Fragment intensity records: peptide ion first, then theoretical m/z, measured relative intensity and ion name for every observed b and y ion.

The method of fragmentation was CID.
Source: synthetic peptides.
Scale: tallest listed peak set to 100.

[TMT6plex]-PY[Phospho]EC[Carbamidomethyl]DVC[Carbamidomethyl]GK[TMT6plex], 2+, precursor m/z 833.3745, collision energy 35
376.276	12	y1
433.297	22	y2
484.231	1	y6 2+
570.253	7	b2
593.328	36	y3
670.267	1	y8 2+
692.396	100	y4
699.295	23	b3
807.423	14	y5
859.326	6	b4
967.454	23	y6
974.353	98	b5
1073.421	24	b6
1096.496	9	y7
1233.452	13	b7
1290.473	8	b8
1339.526	7	y8

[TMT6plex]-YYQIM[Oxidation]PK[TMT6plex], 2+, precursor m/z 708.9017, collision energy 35
376.276	15	y1
393.234	36	b1
473.328	100	y2
512.789	1	y6 2+
556.297	69	b2
620.364	21	y3
684.355	53	b3
733.448	15	y4
797.440	68	b4
861.507	13	y5
944.475	52	b5
1024.570	25	y6

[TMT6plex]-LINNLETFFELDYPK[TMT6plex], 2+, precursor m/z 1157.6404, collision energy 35
376.276	64	y1
456.338	8	b2
473.328	100	y2
570.381	12	b3
636.392	40	y3
644.345	8	y8 2+
684.424	8	b4
751.419	12	y4
797.508	8	b5
864.503	8	y5
872.953	4	y12 2+
926.551	24	b6
929.975	16	y13 2+
986.517	8	y14 2+
993.545	20	y6
1027.599	20	b7
1140.614	88	y7
1287.682	4	y8
1321.735	4	b9
1388.730	8	y9
1450.778	16	b10
1563.862	8	b11
1678.889	40	b12
1744.900	4	y12
1841.952	12	b13
1858.943	8	y13

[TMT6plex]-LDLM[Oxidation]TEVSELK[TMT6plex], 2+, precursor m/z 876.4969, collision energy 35
376.276	40	y1
458.281	100	b2
489.360	40	y2
571.365	20	b3
705.434	40	y4
804.503	40	y5
1034.593	20	y7
1047.559	20	b7
1263.634	20	b9
1294.713	40	y9

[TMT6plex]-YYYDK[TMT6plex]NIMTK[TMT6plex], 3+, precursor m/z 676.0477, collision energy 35
376.276	7	y1
393.234	6	b1
477.323	7	y2
556.297	4	b2
596.878	100	y6 2+
608.364	14	y3
653.348	22	b6 2+
654.391	11	y7 2+
709.890	15	b7 2+
719.360	3	b3
721.448	5	y4
735.923	9	y8 2+
775.410	10	b8 2+
817.455	11	y9 2+
825.934	4	b9 2+
834.387	40	b4
835.491	21	y5
1191.645	2	b5
1192.749	4	y6

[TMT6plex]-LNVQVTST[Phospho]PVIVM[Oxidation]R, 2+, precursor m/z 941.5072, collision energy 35
322.154	2	y2
343.254	7	b1
421.223	8	y3
456.225	2	y7 2+
457.297	9	b2
499.741	1	y8 2+
534.307	5	y4
556.366	11	b3
633.375	2	y5
684.424	16	b4
713.362	4	y12 2+
730.428	100	y6
770.384	1	y13 2+
783.493	22	b5
884.540	19	b6
911.442	15	y7
971.572	5	b7
998.474	2	y8
1099.522	7	y9
1152.586	1	b8
1198.590	4	y10
1348.708	7	b10
1425.717	3	y12
1461.792	14	b11
1539.760	2	y13
1560.860	3	b12
1707.895	3	b13

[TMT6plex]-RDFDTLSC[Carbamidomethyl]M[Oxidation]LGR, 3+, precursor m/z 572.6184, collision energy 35
175.119	2	y1
193.639	2	b1 2+
232.140	1	y2
251.153	13	b2 2+
324.687	2	b3 2+
345.224	3	y3
370.165	2	y6 2+
382.200	100	b4 2+
432.724	7	b5 2+
489.266	10	b6 2+
492.260	2	y4
501.298	2	b2
532.782	7	b7 2+
608.278	1	y10 2+
612.798	4	b8 2+
648.367	3	b3
652.291	4	y5
665.792	12	y11 2+
686.315	5	b9 2+
739.323	12	y6
742.857	2	b10 2+
763.394	2	b4
771.368	11	b11 2+
852.407	2	y7
953.454	23	y8
1215.550	1	y10

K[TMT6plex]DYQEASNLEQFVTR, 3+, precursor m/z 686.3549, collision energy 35
276.167	28	y2
318.681	1	b3 2+
375.235	18	y3
382.711	4	b4 2+
390.206	1	y6 2+
446.748	4	y7 2+
447.232	22	b5 2+
473.292	31	b2
482.750	29	b6 2+
503.769	6	y8 2+
522.303	35	y4
526.267	16	b7 2+
547.285	10	y9 2+
582.804	9	y10 2+
583.288	15	b8 2+
636.355	18	b3
639.830	100	b9 2+
647.325	21	y11 2+
650.362	47	y5
704.351	26	b10 2+
711.355	4	y12 2+
764.414	18	b4
768.381	57	b11 2+
779.405	66	y6
792.886	9	y13 2+
841.915	59	b12 2+
850.400	10	y14 2+
891.449	100	b13 2+
892.489	59	y7
893.457	24	b5
941.973	34	b14 2+
964.494	10	b6
1006.532	9	y8
1051.526	3	b7
1093.564	10	y9
1164.601	3	y10
1165.569	3	b8
1293.643	1	y11

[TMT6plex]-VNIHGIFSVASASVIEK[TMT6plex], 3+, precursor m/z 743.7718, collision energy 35
359.239	2	y4 2+
375.727	4	b5 2+
376.276	32	y1
432.269	11	b6 2+
505.318	53	y2
549.319	5	b8 2+
556.366	2	b3
566.842	2	y9 2+
598.853	12	b9 2+
610.358	4	y10 2+
618.402	100	y3
634.372	56	b10 2+
677.888	30	b11 2+
683.893	5	y11 2+
693.424	12	b4
713.406	23	b12 2+
717.471	28	y4
756.922	16	b13 2+
804.503	42	y5
806.456	23	b14 2+
837.475	2	y14 2+
863.530	86	b6
875.540	11	y6
927.520	67	b16 2+
962.572	18	y7
1010.598	2	b7
1033.609	11	y8

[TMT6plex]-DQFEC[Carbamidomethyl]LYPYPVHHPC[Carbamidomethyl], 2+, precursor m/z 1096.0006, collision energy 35
345.197	13	b1
413.160	4	y3
473.256	1	b2
503.732	2	y8 2+
550.219	3	y4
620.324	5	b3
649.287	2	y5
721.821	2	y11 2+
746.340	15	y6
749.367	11	b4
786.342	1	y12 2+
859.876	2	y13 2+
889.924	62	b12 2+
909.397	11	b5
923.906	5	y14 2+
958.454	100	b13 2+
1006.456	41	y8
1006.980	30	b14 2+
1022.481	30	b6
1169.520	8	y9
1185.545	66	b7
1282.598	5	b8
1442.634	4	y11
1445.661	33	b9
1571.677	2	y12
1641.782	19	b11
1718.745	1	y13
1778.841	12	b12
1846.804	4	y14
1915.900	3	b13

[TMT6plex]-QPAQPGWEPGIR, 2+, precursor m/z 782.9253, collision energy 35
358.229	43	b1
442.277	47	y4
455.282	1	b2
526.319	7	b3
571.320	3	y5
604.315	2	y11 2+
654.377	35	b4
751.430	7	b5
757.399	2	y6
808.451	2	b6
814.421	3	y7
911.473	49	y8
994.531	7	b7
1039.532	4	y9
1110.569	3	y10
1123.573	44	b8
1207.622	100	y11
1390.732	4	b11

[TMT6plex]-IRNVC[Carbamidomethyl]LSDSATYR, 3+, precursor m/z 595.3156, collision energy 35
175.119	14	y1
250.181	18	b2 2+
299.153	6	y5 2+
307.203	20	b3 2+
338.182	9	y2
343.254	20	b1
356.737	14	b4 2+
436.752	45	b5 2+
439.230	18	y3
493.294	38	b6 2+
499.355	8	b2
510.267	23	y4
536.810	36	b7 2+
586.274	15	y10 2+
597.299	30	y5
613.398	6	b3
637.840	44	b9 2+
643.296	3	y11 2+
673.358	73	b10 2+
712.467	61	b4
721.346	12	y12 2+
723.882	100	b11 2+
799.358	92	y7
805.414	33	b12 2+
872.497	6	b5
912.442	41	y8
985.581	6	b6
1072.614	18	b7
1171.541	8	y10
1187.640	2	b8
1285.584	5	y11
1345.710	2	b10
1446.757	2	b11

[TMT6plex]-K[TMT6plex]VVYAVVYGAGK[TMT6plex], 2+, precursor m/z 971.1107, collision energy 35
376.276	33	y1
433.297	8	y2
461.782	1	y7 2+
504.334	6	y3
559.871	7	b6 2+
561.356	19	y4
587.428	25	b1
609.405	4	b7 2+
686.497	16	b2
690.936	1	b8 2+
719.447	4	b9 2+
724.419	32	y5
783.476	1	b11 2+
785.565	24	b3
823.488	24	y6
922.556	100	y7
948.628	20	b4
993.593	22	y8
1019.665	22	b5
1118.734	34	b6
1156.656	28	y9
1217.802	25	b7
1255.725	23	y10
1354.793	23	y11
1380.865	22	b8
1437.887	10	b9
1508.924	14	b10
1565.946	6	b11

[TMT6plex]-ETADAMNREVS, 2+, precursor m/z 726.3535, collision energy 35
359.213	10	b1
368.176	1	y6 2+
460.260	5	b2
461.208	1	y8 2+
490.262	2	y4
531.298	6	b3
547.251	2	y10 2+
559.777	17	b8 2+
604.305	3	y5
624.298	47	b9 2+
646.325	100	b4
673.832	37	b10 2+
735.345	2	y6
806.383	89	y7
848.402	13	b6
921.409	5	y8
962.445	7	b7
992.447	5	y9
1093.494	13	y10